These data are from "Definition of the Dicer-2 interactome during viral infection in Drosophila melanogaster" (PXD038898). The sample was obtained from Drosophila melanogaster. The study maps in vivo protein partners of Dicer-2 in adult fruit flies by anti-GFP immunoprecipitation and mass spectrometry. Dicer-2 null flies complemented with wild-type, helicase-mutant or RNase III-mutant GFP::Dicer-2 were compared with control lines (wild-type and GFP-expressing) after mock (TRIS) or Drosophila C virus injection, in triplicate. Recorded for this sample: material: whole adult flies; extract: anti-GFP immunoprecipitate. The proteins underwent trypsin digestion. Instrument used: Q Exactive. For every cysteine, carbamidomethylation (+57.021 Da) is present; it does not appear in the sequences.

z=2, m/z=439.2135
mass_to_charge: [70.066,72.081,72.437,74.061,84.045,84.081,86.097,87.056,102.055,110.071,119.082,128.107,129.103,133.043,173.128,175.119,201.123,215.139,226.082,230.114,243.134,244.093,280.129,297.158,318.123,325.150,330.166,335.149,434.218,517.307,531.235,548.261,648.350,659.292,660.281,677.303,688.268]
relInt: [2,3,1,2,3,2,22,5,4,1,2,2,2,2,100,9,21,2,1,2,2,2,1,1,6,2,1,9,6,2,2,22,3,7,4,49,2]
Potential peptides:
  SLENVCR (prob. 0.99)
Modifications: only the fixed ones
Monoisotopic mass: 876.4124 Da
Precursor mass error: +0.1 ppm
Backbone bonds with an ion: 5 of 6
Observed mass: 876.412 Da
Ion assignments: 175.119 -> y1 | 335.149 -> y2 | 434.218 -> y3 | 548.261 -> y4 | 677.303 -> y5 | 201.123 -> b2 | 330.166 -> b3 | 318.123 -> y2-NH3 | 531.235 -> y4-NH3 | 659.292 -> y5-H2O | 660.281 -> y5-NH3 | 173.128 -> a2 | 215.139 -> int. LE-CO | 226.082 -> int. EN-H2O | 243.134 -> int. LE | 244.093 -> int. EN | 72.081 -> immonium V | 84.045 -> immonium E-H2O | 86.097 -> immonium L/I | 87.056 -> immonium N | 102.055 -> immonium E | 133.043 -> immonium C(cam)